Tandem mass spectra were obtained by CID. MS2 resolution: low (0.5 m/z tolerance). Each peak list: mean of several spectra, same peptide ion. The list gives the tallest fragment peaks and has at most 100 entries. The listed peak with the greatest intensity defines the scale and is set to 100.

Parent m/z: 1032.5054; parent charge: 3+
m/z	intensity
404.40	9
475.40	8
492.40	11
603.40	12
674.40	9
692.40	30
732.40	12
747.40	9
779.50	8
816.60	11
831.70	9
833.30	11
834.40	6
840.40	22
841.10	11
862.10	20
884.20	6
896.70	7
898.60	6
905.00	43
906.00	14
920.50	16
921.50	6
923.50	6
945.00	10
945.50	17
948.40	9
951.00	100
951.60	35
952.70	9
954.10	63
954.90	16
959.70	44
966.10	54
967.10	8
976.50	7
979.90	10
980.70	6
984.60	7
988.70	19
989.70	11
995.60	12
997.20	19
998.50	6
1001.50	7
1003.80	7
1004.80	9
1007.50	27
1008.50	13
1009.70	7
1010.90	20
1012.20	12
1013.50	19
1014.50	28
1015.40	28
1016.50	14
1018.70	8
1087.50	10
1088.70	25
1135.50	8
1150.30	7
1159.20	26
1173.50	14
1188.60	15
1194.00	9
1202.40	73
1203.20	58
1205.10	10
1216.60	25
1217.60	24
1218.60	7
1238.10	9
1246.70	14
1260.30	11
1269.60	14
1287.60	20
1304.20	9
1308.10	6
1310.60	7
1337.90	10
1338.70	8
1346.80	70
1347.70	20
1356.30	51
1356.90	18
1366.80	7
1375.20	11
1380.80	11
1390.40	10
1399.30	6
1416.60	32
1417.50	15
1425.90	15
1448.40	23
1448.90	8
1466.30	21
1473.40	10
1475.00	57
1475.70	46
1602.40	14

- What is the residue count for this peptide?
  Number of residues: 30.

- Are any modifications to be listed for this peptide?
  No, there is none to report.

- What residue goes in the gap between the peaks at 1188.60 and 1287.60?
  Subtraction gives 99.00, which matches the residue mass of valine (V) (99.07).

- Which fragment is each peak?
  404.40 y4, 475.40 y5, 603.40 y6, 674.40 b7-18, 692.40 b7, 732.40 y7, 747.40 y14^2, 779.50 b8, 833.30 y8, 834.40 y8 isotope, 840.40 y16^2, 905.00 y17^2, 920.50 y9, 921.50 y9 isotope, 954.10 y18^2, 976.50 a10, 1007.50 y10, 1008.50 y10 isotope, 1010.90 y19^2, 1088.70 b21^2, 1135.50 y11, 1159.20 y22^2, 1188.60 b12, 1202.40 y23^2, 1238.10 b24-18^2, 1287.60 b13, 1308.10 y25^2, 1346.80 b26^2, 1356.30 y26^2, 1390.40 b27^2, 1416.60 b14 or b28-18^2, 1425.90 b28^2, 1448.40 y28^2, 1466.30 b29-18^2, 1475.00 b29^2

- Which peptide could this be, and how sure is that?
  {"TVPSPPISPQALVEGENDEQSSTEQASAVK": 0.99}

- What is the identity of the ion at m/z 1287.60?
  m/z 1287.60 is labelled b13, which refers to the first 13 residues (TVPSPPISPQALV), charge 1+.